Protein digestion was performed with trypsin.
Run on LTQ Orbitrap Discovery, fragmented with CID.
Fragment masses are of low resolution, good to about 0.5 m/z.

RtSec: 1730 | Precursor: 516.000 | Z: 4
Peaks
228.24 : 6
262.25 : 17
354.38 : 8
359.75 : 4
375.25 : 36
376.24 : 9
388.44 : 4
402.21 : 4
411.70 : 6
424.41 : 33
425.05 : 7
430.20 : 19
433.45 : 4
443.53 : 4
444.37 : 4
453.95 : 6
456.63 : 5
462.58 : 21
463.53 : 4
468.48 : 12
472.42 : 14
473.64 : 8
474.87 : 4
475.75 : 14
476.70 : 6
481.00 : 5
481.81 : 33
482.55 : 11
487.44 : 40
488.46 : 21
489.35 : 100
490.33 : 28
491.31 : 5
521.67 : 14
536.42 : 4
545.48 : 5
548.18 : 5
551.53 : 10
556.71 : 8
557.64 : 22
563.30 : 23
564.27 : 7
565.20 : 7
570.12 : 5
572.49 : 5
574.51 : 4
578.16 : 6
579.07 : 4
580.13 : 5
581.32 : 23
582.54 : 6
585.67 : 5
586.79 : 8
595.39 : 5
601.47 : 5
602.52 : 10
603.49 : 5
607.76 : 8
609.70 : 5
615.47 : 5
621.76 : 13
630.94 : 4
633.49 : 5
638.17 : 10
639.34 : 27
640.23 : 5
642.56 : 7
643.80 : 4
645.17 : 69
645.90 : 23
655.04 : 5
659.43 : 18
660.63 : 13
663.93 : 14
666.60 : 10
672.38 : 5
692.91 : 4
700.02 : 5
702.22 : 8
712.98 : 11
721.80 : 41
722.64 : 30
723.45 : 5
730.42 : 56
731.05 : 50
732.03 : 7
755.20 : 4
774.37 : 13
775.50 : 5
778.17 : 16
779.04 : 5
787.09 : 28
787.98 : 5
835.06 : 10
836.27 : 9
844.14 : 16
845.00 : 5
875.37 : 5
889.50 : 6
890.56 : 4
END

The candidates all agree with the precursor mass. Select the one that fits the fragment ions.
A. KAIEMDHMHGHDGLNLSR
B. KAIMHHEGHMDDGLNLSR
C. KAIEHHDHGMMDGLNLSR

The answer is B, KAIMHHEGHMDDGLNLSR. b and y ions that find a matching peak: 19 for A, 28 for B and 20 for C.

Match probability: 99%
Fragment assignments: y2+ at 262.25, y3+ at 375.25, y3+ isotope at 376.24, b7++ at 424.41, b4+ at 444.37, b13+++ at 487.44, y4+ at 489.35, y4+ isotope at 490.33, b5-H2O+ or b15+++ at 563.30, b5+ at 581.32, b10++ at 586.79, y5+ at 602.52, y17+++ at 645.17, y6+ at 659.43, y12++ at 672.38, b13-H2O++ or b13-NH3++ at 721.80, b13++ at 730.42, y7+ at 774.37, y7+ isotope at 775.50, b14++ at 787.09, b15-H2O++ at 835.06, b15++ at 844.14, y8+ at 889.50, y8+ isotope at 890.56